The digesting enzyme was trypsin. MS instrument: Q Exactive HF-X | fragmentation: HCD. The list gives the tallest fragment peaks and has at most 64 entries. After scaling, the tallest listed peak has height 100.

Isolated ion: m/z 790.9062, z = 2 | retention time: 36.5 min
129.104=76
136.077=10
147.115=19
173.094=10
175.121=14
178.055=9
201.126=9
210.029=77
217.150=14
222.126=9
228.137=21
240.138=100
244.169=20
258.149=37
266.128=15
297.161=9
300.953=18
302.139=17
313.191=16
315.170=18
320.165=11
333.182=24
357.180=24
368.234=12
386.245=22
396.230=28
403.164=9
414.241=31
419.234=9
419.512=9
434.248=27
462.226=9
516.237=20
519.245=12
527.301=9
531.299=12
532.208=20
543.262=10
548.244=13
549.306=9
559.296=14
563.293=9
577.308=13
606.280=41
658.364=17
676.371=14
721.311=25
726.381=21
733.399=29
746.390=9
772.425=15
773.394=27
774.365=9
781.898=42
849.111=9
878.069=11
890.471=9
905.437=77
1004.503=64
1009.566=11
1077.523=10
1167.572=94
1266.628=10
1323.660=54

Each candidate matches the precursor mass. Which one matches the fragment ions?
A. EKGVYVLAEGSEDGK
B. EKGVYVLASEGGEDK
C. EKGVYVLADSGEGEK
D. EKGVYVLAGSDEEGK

The answer is C.

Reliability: 0.99
Labelled peaks:
m/z 129.10: y1-H2O
m/z 136.08: immonium Y
m/z 147.12: y1
m/z 240.14: b2-H2O
m/z 258.15: b2
m/z 297.16: b3-H2O
m/z 315.17: b3
m/z 320.17: int GVY
m/z 333.18: y3
m/z 386.25: a4
m/z 396.23: b4-H2O
m/z 414.24: b4
m/z 419.23: int GVYV
m/z 462.23: y4
m/z 519.25: y5
m/z 549.31: a5
m/z 559.30: b5-H2O
m/z 577.31: b5
m/z 606.28: y6
m/z 658.36: b6-H2O
m/z 676.37: b6
m/z 721.31: y7
m/z 726.38: y14²⁺
m/z 772.43: b7-NH3
m/z 781.90: precursor-H2O²⁺
m/z 905.44: y9
m/z 1004.50: y10
m/z 1167.57: y11
m/z 1266.63: y12
m/z 1323.66: y13